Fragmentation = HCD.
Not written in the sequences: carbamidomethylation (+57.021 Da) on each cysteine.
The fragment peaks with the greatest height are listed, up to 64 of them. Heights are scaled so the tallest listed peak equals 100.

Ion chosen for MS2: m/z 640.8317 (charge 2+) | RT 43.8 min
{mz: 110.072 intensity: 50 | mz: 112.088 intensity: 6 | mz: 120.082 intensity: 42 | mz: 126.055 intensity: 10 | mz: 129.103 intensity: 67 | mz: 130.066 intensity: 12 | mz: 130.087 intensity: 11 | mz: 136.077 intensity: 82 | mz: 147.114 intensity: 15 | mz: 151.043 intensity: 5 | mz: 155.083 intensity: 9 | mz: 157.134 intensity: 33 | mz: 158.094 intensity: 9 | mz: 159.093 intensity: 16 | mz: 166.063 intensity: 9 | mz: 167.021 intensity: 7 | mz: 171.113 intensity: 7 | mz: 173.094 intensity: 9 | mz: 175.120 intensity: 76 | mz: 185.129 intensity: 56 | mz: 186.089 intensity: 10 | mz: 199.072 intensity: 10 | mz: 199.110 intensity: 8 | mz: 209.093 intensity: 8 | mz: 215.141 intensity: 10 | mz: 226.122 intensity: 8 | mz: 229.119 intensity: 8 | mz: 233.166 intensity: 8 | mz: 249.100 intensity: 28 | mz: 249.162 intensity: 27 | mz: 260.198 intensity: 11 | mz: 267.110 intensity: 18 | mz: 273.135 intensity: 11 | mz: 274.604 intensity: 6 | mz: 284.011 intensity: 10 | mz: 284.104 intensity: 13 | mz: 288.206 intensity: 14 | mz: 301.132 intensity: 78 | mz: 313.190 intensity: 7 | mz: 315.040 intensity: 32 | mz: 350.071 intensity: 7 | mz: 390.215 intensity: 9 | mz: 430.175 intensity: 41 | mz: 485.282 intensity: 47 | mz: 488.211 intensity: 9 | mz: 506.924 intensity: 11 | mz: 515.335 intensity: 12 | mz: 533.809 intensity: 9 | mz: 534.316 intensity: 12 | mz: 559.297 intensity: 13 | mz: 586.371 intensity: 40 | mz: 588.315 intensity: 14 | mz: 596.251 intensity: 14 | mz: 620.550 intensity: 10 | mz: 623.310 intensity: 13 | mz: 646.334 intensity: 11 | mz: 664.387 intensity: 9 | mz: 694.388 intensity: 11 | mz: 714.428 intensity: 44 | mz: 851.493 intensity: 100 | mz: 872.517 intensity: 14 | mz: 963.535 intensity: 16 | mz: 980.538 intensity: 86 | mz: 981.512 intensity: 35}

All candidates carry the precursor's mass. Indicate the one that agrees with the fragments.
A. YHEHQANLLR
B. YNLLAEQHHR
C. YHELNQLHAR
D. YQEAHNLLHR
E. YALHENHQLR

Answer: A

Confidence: 0.99
Ion assignments:
ion	m/z
y1	175.120
y2	288.206
y4	515.335
y5	586.371
y6	714.428
y7	851.493
y8	980.538
y9^2	559.297
b2	301.132
b3	430.175
y1-NH3	158.094
a2	273.135
AN internal	186.089
HE-H2O internal	249.100
HE internal	267.110
immonium H	110.072
immonium R-NH3	112.088
immonium Y	136.077